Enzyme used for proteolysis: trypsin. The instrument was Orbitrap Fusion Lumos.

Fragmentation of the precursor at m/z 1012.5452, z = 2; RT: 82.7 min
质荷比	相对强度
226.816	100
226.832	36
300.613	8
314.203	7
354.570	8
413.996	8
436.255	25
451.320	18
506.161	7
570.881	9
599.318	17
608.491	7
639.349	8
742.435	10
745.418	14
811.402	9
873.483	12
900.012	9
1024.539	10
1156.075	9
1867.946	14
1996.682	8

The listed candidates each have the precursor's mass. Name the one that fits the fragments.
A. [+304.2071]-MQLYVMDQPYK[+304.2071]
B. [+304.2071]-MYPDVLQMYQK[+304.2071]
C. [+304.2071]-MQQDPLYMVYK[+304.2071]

B, that is, [+304.2071]-MYPDVLQMYQK[+304.2071].

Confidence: near certain, 99%
Marked peaks: 436.255 -> b1, 451.320 -> y1, 599.318 -> b2, 742.435 -> y3, 811.402 -> b4, 873.483 -> y4